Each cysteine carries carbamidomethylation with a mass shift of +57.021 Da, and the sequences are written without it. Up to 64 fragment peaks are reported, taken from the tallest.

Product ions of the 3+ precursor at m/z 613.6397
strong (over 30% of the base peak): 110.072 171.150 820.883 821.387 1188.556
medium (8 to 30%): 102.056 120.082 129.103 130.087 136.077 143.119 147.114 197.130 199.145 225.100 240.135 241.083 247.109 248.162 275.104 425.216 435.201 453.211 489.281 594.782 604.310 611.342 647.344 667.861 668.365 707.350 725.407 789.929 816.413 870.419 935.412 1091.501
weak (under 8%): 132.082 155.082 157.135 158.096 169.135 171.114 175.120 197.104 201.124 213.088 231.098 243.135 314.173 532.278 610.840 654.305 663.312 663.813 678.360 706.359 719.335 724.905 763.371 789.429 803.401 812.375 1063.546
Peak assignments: {"102.056": "imm E", "110.072": "imm H", "155.082": "internal-PG", "158.096": "y1-NH3", "171.150": "a2", "175.120": "y1", "197.104": "internal-SH-CO", "199.145": "b2", "201.124": "internal-LS", "225.100": "internal-SH", "314.173": "b3", "453.211": "internal-DLSH", "489.281": "y4", "594.782": "y11^2", "604.310": "y5", "654.305": "y12-H2O^2", "663.312": "y12^2", "663.813": "y12^2 13C", "719.335": "y6", "763.371": "y14^2", "812.375": "y15-NH3^2", "820.883": "y15^2", "821.387": "y15^2 13C", "870.419": "y16^2", "935.412": "y8", "1091.501": "y10", "1188.556": "y11"}
Peptide matches:
- VVDLSHPGVSEDDQVSR - 99%
Mods: none; Elemental formula: C76H123N23O30; Bond coverage: 11 of 16; Protein: UDP-glucose 6-dehydrogenase (UGDH, O60701); Taxon: Homo sapiens; Observed mass: 1837.897 Da; Stretches of unproven order: L4-S5, G8-V9, S10-E11, Q14-S16

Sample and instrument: The sample material stems from Homo sapiens. Recorded for this sample: method: Q Exactive, LC-MS/MS. Spectra were acquired by HCD fragmentation.